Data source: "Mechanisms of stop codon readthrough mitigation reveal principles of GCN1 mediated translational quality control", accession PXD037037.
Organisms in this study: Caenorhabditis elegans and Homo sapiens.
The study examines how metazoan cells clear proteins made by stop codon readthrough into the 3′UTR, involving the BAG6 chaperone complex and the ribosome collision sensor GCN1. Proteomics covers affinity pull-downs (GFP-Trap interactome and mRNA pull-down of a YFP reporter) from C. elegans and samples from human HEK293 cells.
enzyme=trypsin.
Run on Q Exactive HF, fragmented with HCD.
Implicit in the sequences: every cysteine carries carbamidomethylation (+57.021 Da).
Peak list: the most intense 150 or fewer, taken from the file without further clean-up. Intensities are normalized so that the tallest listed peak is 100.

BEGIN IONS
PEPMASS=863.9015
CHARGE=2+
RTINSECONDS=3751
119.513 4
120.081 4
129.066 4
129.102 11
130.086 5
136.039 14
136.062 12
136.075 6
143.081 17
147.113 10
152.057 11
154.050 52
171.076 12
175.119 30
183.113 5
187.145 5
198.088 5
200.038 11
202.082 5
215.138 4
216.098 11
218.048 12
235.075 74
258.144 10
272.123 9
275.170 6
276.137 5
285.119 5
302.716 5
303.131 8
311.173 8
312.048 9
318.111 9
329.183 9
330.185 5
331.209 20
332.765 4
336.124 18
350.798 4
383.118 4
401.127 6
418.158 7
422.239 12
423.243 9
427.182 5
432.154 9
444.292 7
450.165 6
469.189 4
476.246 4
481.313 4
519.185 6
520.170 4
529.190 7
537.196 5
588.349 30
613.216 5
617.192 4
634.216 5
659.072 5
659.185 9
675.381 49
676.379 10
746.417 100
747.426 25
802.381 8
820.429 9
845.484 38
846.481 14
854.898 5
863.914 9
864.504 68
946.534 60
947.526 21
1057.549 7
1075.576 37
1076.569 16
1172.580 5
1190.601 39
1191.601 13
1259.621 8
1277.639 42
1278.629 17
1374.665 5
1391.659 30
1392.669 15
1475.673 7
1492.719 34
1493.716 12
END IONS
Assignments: y1 +R at 175.119, y3 +GV at 331.209, y4 +L at 444.292, y6 +GS at 588.349, y7 +S at 675.381, y8 +A at 746.417, y9 +V at 845.484, y10 +T at 946.534, y11 +E at 1075.576, y12 +D at 1190.601, y13 +S at 1277.639, y14 +N at 1391.659, y15 +T at 1492.719, b2 +SM[+15.9949] at 235.075, b3 +T at 336.124, b4 +N at 450.165, b5 +S at 537.196, y12-H2O at 1172.580, y13-H2O at 1259.621, y14-NH3 at 1374.665, b2-CH4SO at 171.076, b3-CH4SO at 272.123, b3-H2O at 318.111, b4-H2O at 432.154, b5-H2O at 519.185, b5-NH3 at 520.170, b6-H2O at 634.216, precursor-H2O^2+ at 854.898, internal TN-H2O at 198.088, internal NS at 202.082, internal TN at 216.098, internal VAS at 258.144, internal TNS-H2O at 285.119, internal TNS at 303.131, internal TNSD at 418.158, y7 13C at 676.379, y8 13C at 747.426, y9 13C at 846.481, y12 13C at 1191.601, y14 13C at 1392.669, y15 13C at 1493.716
Top hit: SM[+15.9949]TNSDETVASGSLGVR
Chance of being right: 0.99
Mods: oxidation on M2
Chemical formula: C67H115N21O30S
Theoretical neutral mass: 1725.7839 Da
Explained intensity: 63%
Bonds covered: 13 of 16
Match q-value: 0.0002
Residues whose order the peaks leave open: S1-M2, G12-S13, G15-V16